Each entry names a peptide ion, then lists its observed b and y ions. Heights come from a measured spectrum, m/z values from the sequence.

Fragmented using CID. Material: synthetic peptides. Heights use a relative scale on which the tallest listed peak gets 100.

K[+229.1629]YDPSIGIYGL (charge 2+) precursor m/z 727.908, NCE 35
352.187 18 y(3)
465.271 1 y(4)
495.777 5 b(7)^2+
521.328 4 b(2)
522.292 8 y(5)
552.319 51 b(8)^2+
633.850 100 b(9)^2+
635.376 9 y(6)
636.355 18 b(3)
662.361 39 b(10)^2+
819.461 11 y(8)
820.440 10 b(5)
933.524 25 b(6)
934.488 11 y(9)
990.546 4 b(7)
1103.630 40 b(8)

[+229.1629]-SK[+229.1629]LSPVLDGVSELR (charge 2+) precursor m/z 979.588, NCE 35
288.203 4 y(2)
504.278 2 y(4)
592.394 3 b(7)^2+
603.346 1 y(5)
642.862 5 y(12)^2+
649.908 9 b(8)^2+
660.367 100 y(6)
674.460 10 b(2)
678.419 6 b(9)^2+
727.953 5 b(10)^2+
771.469 4 b(11)^2+
775.394 5 y(7)
787.544 11 b(3)
821.490 6 y(13)^2+
835.990 7 b(12)^2+
874.576 15 b(4)
888.479 5 y(8)
892.532 7 b(13)^2+
1070.697 6 b(6)
1084.600 13 y(10)
1171.632 12 y(11)
1183.781 6 b(7)
1284.716 7 y(12)
1298.808 92 b(8)
1355.830 2 b(9)
1454.898 4 b(10)
1641.974 1 y(13)
1670.973 6 b(12)
1784.057 5 b(13)

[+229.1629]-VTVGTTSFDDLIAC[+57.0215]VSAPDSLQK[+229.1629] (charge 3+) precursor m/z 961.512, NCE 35
329.239 4 b(1)
376.276 8 y(1)
430.286 1 b(2)
458.769 5 y(6)^2+
494.287 3 y(7)^2+
504.334 7 y(2)
529.355 4 b(3)
586.376 1 b(4)
587.337 1 y(9)^2+
617.418 3 y(3)
667.353 3 y(10)^2+
687.424 5 b(5)
704.450 3 y(4)
759.413 1 y(12)^2+
788.472 4 b(6)
815.955 1 y(13)^2+
819.477 3 y(5)
873.469 1 y(14)^2+
875.504 3 b(7)
916.530 100 y(6)
930.982 11 y(15)^2+
987.567 20 y(7)
1004.517 1 y(16)^2+
1022.572 3 b(8)
1074.599 21 y(8)
1137.599 1 b(9)
1173.668 4 y(9)
1252.626 4 b(10)
1333.698 4 y(10)
1365.710 5 b(11)
1404.735 3 y(11)
1478.794 14 b(12)
1549.831 9 b(13)
1808.930 1 b(15)
1966.999 5 b(17)

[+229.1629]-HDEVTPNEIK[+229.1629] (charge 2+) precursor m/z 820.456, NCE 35
367.229 23 b(1)
376.276 61 y(1)
454.737 1 b(6)^2+
482.256 93 b(2)
489.360 48 y(2)
576.280 2 b(8)^2+
611.299 63 b(3)
618.402 10 y(3)
710.367 65 b(4)
732.445 10 y(4)
811.415 57 b(5)
829.498 100 y(5)
930.546 75 y(6)
1022.510 7 b(7)
1029.614 34 y(7)
1151.553 36 b(8)
1158.657 63 y(8)
1264.637 31 b(9)
1273.684 39 y(9)

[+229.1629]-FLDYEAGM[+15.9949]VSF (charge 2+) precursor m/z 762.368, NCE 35
253.118 36 y(2)
352.187 29 y(3)
490.323 14 b(2)
556.244 29 y(5)
605.350 29 b(3)
627.281 86 y(6)
768.413 21 b(4)
897.456 100 b(5)
919.387 7 y(8)
968.493 64 b(6)
1025.514 29 b(7)
1172.550 100 b(8)
1271.618 86 b(9)

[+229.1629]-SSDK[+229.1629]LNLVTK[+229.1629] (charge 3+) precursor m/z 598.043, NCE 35
317.202 5 b(1)
376.276 20 y(1)
404.234 3 b(2)
438.763 19 b(4)^2+
477.323 63 y(2)
495.305 31 b(5)^2+
519.261 83 b(3)
552.327 78 b(6)^2+
576.392 56 y(3)
608.869 42 b(7)^2+
637.434 100 y(7)^2+
658.403 46 b(8)^2+
689.476 20 y(4)
694.948 7 y(8)^2+
708.927 19 b(9)^2+
738.464 17 y(9)^2+
803.519 20 y(5)
916.603 7 y(6)
1103.646 2 b(6)
1216.730 2 b(7)
1315.799 2 b(8)

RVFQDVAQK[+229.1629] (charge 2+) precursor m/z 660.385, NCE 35
376.276 28 y(1)
403.245 3 b(3)
408.722 1 b(7)^2+
459.266 1 y(6)^2+
504.334 14 y(2)
531.304 11 b(4)
532.801 4 y(7)^2+
575.371 24 y(3)
582.335 12 y(8)^2+
646.331 100 b(5)
674.440 88 y(4)
745.399 9 b(6)
789.467 13 y(5)
816.436 6 b(7)
917.525 6 y(6)
944.495 14 b(8)
1064.594 9 y(7)
1163.662 31 y(8)